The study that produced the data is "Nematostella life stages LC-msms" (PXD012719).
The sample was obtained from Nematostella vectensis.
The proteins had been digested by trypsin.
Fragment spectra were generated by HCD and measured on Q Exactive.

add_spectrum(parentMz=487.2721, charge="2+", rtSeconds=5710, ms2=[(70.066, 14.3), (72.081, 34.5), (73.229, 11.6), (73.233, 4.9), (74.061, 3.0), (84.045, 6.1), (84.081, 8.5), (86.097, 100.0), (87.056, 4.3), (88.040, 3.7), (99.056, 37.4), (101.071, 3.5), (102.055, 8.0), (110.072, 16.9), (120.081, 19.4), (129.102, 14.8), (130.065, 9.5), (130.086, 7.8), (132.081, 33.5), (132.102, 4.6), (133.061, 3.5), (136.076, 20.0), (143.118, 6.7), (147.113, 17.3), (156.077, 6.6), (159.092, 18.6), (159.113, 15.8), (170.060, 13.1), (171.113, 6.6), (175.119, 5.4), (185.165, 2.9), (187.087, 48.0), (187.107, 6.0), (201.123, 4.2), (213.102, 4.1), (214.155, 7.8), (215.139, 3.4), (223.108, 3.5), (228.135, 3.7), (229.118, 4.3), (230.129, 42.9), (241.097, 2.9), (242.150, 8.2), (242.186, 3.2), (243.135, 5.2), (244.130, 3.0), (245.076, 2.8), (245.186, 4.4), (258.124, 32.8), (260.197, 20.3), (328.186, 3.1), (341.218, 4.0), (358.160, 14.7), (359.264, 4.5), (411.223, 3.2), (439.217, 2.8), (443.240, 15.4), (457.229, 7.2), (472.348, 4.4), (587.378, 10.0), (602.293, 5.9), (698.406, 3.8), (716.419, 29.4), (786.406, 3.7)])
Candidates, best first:
* AWEDLVLK (confidence 99%)
PTMs: none | Chemical formula: C46H72N10O13 | Explained intensity: 54% | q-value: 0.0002 | Species: Nematostella vectensis | Measured neutral mass: 972.530 Da
Interpreted peaks:
ion	m/z
immonium L/I	86.097
a2	230.129
immonium V	72.081
b2	258.124
y6	716.419
y2	260.197
immonium W	159.092
y1	147.113
y7-NH3^2	443.240
y1-H2O	129.102
int. EDL	358.160
y5	587.378
immonium K-NH3	84.081
immonium E	102.055
y1-NH3	130.086
int. EDLV	457.229
immonium E-H2O	84.045
y3	359.264
y4	472.348
int. DL	229.118
int. DL-CO	201.123
y6-H2O	698.406
immonium D	88.040
y2-H2O	242.186
int. DLV	328.186
int. ED	245.076